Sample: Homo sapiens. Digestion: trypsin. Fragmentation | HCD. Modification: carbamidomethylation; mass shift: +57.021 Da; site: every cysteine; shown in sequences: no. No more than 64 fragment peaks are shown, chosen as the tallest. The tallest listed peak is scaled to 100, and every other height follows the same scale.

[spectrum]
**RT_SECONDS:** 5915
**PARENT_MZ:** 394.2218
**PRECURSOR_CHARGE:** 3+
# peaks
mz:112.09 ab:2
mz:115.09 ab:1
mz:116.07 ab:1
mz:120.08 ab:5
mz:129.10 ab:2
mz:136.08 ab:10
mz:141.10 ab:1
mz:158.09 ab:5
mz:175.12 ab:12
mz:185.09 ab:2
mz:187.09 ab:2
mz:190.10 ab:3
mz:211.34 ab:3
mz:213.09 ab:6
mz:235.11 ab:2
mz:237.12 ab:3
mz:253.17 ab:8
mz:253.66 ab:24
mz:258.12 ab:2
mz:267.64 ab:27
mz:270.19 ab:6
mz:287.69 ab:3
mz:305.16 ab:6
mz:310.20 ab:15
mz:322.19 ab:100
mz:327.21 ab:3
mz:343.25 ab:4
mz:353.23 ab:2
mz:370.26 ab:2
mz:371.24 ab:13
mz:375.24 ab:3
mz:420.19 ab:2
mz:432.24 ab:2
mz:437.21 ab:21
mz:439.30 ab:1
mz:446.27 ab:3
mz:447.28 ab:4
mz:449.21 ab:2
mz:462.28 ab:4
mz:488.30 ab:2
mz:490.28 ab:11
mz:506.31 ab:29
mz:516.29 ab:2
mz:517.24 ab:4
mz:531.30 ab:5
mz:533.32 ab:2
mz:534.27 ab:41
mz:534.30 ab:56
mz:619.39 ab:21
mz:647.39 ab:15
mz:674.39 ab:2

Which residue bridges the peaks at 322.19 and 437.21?
Measured gap 115.02 versus residue mass 115.03: a match to aspartate (D).

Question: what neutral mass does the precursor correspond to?
Neutral mass: 1179.644 Da; formula: (m/z − 1.00728) × 3.

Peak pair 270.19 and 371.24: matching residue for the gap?
The difference is 101.05, which corresponds to threonine (T), residue mass 101.05.

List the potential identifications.
- LRTYLPDFR | almost certain, 99%

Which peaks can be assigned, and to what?
112.09 → imm R-NH3
120.08 → imm F
136.08 → imm Y
158.09 → y1-NH3
175.12 → y1
185.09 → PD-CO internal
213.09 → PD internal
253.17 → b2-NH3
267.64 → y4²⁺
270.19 → b2
305.16 → y2-NH3
322.19 → y2
343.25 → a3
353.23 → b3-H2O
371.24 → b3
420.19 → y3-NH3
437.21 → y3
506.31 → a4
516.29 → b4-H2O
517.24 → y4-NH3
534.27 → y4
534.30 → b4
619.39 → a5
647.39 → b5

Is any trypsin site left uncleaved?
Missed cleavage count: 1; located after R2.

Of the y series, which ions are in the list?
y1, y2, y3 and y4.